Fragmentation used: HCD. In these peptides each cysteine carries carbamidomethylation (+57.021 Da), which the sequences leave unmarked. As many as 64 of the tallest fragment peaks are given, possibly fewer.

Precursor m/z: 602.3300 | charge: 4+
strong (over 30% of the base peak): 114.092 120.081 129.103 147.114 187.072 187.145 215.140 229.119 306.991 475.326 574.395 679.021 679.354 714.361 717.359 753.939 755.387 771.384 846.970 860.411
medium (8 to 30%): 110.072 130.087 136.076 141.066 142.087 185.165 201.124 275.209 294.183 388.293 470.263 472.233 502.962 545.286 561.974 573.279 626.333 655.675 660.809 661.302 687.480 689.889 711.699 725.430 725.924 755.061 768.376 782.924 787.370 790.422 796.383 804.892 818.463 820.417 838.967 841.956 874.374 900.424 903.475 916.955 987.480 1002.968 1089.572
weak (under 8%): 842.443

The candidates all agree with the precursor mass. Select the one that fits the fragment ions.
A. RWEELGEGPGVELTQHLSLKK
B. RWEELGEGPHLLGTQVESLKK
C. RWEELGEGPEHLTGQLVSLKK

Candidate C, RWEELGEGPEHLTGQLVSLKK. Matched b and y ion counts: 13 for A, 13 for B and 19 for C.

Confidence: almost certain
Peak labels:
| m/z | ion |
|---|---|
| 147.114 | y1 |
| 275.209 | y2 |
| 388.293 | y3 |
| 475.326 | y4 |
| 574.395 | y5 |
| 687.480 | y6 |
| 725.430 | y13²⁺ |
| 753.939 | y14²⁺ |
| 502.962 | y14³⁺ |
| 818.463 | y15²⁺ |
| 846.970 | y16²⁺ |
| 472.233 | b3 |
| 714.361 | b5 |
| 771.384 | b6 |
| 900.424 | b7 |
| 660.809 | b11²⁺ |
| 796.383 | b14²⁺ |
| 860.411 | b15²⁺ |
| 916.955 | b16²⁺ |
| 129.103 | y1-H2O |
| 130.087 | y1-NH3 |
| 787.370 | b14-H2O²⁺ |
| 187.072 | internal GE |
| 187.145 | internal LT-CO |
| 201.124 | internal SL |
| 215.140 | internal LT |
| 110.072 | imm(H) |